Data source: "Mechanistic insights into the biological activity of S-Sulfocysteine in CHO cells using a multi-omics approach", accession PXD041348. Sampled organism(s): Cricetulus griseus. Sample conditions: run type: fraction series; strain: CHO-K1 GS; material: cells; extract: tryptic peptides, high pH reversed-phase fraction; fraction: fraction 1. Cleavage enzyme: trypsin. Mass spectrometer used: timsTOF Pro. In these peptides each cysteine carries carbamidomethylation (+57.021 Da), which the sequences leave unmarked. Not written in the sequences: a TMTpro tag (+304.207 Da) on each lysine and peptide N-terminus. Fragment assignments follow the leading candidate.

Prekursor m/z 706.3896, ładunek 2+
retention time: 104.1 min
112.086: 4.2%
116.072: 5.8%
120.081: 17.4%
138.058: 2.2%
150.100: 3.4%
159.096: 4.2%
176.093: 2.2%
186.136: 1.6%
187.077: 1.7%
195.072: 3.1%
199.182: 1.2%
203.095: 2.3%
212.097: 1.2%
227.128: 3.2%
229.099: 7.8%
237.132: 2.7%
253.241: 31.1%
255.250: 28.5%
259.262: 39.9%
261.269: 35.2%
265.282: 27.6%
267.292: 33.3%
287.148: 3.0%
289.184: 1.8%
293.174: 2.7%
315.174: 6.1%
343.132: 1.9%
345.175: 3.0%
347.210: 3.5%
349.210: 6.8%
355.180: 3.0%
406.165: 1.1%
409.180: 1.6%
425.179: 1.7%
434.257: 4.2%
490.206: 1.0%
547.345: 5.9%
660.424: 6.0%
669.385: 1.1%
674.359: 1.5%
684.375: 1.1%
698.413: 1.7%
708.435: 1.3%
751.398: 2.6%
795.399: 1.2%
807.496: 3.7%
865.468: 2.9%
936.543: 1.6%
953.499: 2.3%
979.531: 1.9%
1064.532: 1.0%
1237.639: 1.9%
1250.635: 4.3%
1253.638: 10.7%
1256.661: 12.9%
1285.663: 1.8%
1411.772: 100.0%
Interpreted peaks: 347.210 = y(3)+ | 434.257 = b(1)+ | 547.345 = b(2)+ | 660.424 = b(3)+ | 807.496 = b(4)+ | 936.543 = b(5)+ | 1237.639 = b(8)+ | 1411.772 = parent+ | 112.086 = immonium R-NH3 | 120.081 = immonium F
Candidate sequences:
1. ELIFEETAR (fairly high)
PTMs: only the fixed ones; Error: -2.3 ppm; Explained intensity: 32%; Bonds covered: 7 of 8; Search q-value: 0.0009